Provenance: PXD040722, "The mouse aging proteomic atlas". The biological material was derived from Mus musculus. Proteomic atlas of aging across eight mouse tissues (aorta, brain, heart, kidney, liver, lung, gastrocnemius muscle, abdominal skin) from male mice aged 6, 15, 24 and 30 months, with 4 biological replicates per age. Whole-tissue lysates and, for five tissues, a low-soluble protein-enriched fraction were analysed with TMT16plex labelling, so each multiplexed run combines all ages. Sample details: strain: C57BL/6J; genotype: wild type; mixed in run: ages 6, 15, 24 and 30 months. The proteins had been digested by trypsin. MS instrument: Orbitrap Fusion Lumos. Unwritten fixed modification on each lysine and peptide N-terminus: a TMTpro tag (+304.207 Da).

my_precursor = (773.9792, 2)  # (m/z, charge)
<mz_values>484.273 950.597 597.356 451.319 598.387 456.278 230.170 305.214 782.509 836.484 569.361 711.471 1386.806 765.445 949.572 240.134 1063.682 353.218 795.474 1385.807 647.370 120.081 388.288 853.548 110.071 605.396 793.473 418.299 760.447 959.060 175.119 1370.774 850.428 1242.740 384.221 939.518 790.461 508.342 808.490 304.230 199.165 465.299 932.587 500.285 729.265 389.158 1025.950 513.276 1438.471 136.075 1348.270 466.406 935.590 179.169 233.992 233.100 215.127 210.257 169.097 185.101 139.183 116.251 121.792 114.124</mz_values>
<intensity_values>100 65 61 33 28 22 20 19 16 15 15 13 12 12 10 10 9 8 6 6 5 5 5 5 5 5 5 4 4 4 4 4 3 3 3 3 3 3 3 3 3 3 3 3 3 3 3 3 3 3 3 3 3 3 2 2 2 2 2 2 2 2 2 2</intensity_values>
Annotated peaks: no assignments
Suggested sequence: none found
Observed mass: 1545.944 Da